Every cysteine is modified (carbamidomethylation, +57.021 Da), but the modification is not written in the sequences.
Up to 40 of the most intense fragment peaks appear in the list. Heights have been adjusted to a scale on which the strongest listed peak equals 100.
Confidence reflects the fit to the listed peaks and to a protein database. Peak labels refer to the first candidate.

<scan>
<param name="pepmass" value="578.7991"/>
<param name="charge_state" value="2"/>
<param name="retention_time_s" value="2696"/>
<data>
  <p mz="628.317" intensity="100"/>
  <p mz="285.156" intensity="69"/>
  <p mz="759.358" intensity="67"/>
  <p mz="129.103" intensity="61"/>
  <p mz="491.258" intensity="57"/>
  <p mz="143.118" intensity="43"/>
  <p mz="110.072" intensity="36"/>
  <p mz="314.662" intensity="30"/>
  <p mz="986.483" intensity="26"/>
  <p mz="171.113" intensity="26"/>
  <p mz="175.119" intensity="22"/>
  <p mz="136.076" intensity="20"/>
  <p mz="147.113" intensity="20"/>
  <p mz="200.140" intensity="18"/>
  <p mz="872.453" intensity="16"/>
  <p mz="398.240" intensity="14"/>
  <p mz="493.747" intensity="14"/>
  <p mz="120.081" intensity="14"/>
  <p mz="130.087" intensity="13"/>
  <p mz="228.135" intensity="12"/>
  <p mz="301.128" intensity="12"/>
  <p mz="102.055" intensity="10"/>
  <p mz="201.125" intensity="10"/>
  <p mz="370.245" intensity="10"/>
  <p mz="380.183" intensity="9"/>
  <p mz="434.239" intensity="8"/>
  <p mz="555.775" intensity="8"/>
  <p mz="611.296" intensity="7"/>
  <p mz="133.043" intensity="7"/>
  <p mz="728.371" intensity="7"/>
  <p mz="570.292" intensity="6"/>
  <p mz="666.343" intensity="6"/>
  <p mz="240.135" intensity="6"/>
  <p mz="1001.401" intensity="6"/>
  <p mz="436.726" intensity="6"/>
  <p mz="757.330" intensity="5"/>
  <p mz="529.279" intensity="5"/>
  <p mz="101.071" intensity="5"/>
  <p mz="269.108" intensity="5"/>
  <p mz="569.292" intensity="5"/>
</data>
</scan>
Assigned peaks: H immonium = 110.07, a2 = 143.12, b2 = 171.11, y1 = 175.12, int IN-CO = 200.14, int IN = 228.14, int MH = 269.11, b3 = 285.16, y6^2 = 314.66, a4 = 370.25, y7^2 = 380.18, b4 = 398.24, y4 = 434.24, y8^2 = 436.73, y5 = 491.26, y9^2 = 493.75, b5 = 529.28, y6-NH3 = 611.30, y6 = 628.32, b6 = 666.34, y7 = 759.36, y9 = 986.48
Putative peptide: GINLMHGSATR
Certainty: 99%
Alternatives: none found
PTMs: none
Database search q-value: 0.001
Source protein: Uncharacterized protein (DPMN_097920, A0A9D4LBC7)
Protein positions: 88-98
Termini: one end was not made by the enzyme

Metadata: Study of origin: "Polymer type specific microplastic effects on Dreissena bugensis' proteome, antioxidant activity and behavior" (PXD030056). Material from Dreissena rostriformis bugensis was analysed. Experimental condition: material: digestive gland. Digestion was done with trypsin. Acquired on Q Exactive HF-X.